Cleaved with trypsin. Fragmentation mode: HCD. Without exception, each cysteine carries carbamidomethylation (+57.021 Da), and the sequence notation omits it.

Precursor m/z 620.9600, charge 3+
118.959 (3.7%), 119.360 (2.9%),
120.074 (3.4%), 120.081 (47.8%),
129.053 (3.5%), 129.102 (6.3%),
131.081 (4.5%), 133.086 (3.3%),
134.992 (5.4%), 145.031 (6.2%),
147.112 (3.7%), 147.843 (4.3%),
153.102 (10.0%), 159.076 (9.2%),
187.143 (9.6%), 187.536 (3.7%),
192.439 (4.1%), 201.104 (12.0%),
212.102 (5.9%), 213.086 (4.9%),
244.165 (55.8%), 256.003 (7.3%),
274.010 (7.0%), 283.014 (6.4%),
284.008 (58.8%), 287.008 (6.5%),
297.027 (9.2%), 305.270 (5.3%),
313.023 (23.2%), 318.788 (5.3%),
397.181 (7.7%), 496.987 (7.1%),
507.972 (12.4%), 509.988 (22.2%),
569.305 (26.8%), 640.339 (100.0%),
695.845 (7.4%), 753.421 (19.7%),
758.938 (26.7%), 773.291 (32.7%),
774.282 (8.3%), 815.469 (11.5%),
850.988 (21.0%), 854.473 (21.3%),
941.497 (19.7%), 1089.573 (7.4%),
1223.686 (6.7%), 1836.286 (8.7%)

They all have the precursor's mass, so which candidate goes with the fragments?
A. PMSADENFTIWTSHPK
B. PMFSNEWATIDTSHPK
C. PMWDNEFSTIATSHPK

Selected: C, PMWDNEFSTIATSHPK.

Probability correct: 0.99
Peak labels:
147.112 y1
244.165 y2
569.305 y5
640.339 y6
753.421 y7
854.473 y8
941.497 y9
773.291 b6
129.102 y1-H2O
201.104 a2
397.181 internal ATSH
120.081 immonium F